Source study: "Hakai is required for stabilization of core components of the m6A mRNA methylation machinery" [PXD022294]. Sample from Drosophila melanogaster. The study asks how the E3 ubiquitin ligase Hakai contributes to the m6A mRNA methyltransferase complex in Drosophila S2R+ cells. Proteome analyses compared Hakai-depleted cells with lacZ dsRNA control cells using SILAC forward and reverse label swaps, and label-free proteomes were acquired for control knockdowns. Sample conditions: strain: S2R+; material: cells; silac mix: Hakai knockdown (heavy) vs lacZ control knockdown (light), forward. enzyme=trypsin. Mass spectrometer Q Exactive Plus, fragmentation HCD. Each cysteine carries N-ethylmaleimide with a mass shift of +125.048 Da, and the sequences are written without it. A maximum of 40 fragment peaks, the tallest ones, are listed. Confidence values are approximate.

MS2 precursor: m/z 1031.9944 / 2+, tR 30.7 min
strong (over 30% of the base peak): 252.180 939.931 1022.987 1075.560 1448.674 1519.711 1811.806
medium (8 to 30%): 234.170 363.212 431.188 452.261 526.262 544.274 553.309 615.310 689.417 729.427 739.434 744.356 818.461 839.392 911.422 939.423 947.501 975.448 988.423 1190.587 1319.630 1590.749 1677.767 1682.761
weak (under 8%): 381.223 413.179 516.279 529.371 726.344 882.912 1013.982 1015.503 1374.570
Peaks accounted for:
252.180 → y2 +PK[Label:13C(6)15N(2)]
381.223 → y3 +E
452.261 → y4 +A
553.309 → y5 +T
689.417 → y6 +K[Label:13C(6)15N(2)]
818.461 → y7 +E
947.501 → y8 +E
1075.560 → y10 +GA
1190.587 → y11 +D
1319.630 → y12 +E
1448.674 → y13 +E
1519.711 → y14 +A
1590.749 → y15 +A
1677.767 → y16 +S
839.392 → y16 2+
882.912 → y17 2+ +S
911.422 → y18 2+ +G
939.931 → y19 2+ +G
975.448 → y20 2+ +A
544.274 → b7
615.310 → b8 +A
744.356 → b9 +E
988.423 → b11 +ED
1374.570 → b15
1682.761 → b18 +K[Label:13C(6)15N(2)]TA
1811.806 → b19 +E
234.170 → y2-H2O
363.212 → y3-H2O
526.262 → b7-H2O
726.344 → b9-H2O
516.279 → a7
1022.987 → parent-H2O 2+
Top candidate: IAGGSSAAEEDGAEEK[Label:13C(6)15N(2)]TAEPK[Label:13C(6)15N(2)] (prob. 99%)
PTMs: a heavy SILAC label on K16 and a heavy SILAC label on K21; Chemical formula: C71[13C]12H135N19[15N]4O37; Monoisotopic mass: 2061.9673 Da; Intensity explained: 90%; Cleavages seen: 18 of 20; From protein: Nuclear pore complex protein Nup50 (Nup50, Q7K0D8); Residues: 48-68; Precursor neutral mass: 2061.974 Da; Stretches of unproven order: G12-A13, P20-K21